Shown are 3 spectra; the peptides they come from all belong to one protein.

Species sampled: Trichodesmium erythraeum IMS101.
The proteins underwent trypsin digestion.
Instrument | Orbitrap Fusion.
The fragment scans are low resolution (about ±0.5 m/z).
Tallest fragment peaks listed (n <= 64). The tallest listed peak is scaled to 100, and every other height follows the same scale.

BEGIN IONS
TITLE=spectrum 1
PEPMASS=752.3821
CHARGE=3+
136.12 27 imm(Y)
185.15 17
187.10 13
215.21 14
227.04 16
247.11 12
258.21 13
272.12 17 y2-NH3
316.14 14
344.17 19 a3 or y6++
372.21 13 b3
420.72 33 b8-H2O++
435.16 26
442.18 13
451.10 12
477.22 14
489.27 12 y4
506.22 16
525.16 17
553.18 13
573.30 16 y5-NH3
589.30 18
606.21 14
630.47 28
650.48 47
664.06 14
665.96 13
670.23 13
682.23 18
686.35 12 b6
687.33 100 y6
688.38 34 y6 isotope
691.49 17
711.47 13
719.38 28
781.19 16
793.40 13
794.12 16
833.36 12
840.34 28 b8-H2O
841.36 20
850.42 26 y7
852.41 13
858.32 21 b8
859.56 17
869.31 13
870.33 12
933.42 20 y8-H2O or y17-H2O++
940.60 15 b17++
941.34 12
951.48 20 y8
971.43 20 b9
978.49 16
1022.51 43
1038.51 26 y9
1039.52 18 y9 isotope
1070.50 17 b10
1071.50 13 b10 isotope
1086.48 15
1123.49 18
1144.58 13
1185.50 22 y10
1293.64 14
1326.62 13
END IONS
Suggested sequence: KQDAENATIVFSTYPTISNR
How sure: almost certain

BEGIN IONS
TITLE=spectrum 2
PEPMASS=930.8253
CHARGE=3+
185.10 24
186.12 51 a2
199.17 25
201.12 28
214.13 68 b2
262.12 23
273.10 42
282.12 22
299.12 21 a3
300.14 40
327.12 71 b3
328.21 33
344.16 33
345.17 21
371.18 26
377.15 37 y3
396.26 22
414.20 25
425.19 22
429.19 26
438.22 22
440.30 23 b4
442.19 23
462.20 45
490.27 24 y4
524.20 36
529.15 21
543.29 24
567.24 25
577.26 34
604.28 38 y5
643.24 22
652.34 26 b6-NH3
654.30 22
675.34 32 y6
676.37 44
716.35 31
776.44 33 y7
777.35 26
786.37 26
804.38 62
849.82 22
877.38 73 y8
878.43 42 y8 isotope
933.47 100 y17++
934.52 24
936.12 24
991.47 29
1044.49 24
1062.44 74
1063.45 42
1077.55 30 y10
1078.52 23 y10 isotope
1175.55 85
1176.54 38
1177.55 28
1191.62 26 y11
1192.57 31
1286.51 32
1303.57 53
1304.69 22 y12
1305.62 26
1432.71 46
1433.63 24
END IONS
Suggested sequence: NVLLTQAQGVFNSNLNSITTANLTEK
How sure: almost certain

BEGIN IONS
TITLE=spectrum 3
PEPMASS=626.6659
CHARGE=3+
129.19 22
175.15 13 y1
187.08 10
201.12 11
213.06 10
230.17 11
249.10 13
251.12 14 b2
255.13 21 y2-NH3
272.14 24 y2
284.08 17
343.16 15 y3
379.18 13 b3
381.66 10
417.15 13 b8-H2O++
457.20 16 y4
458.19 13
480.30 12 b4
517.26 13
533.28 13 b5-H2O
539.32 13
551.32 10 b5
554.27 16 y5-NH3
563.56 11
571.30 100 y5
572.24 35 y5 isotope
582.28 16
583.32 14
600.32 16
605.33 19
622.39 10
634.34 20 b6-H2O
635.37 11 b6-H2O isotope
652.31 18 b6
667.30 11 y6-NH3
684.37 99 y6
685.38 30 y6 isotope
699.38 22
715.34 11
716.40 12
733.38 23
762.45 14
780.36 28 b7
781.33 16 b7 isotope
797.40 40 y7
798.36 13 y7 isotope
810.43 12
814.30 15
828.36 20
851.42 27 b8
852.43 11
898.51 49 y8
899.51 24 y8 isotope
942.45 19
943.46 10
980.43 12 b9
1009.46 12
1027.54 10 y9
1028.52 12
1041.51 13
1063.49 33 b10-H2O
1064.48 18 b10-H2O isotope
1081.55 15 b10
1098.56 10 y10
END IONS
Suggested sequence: LHQTATQAETLINNAPR
How sure: almost certain

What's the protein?
Type III restriction enzyme, res subunit (Tery_2422, Q112D5).

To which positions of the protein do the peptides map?
LHQTATQAETLINNAPR (15-31), NVLLTQAQGVFNSNLNSITTANLTEK (410-435), KQDAENATIVFSTYPTISNR (436-455).

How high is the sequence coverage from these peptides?
Covered: 63 of 1119 residues = 6%.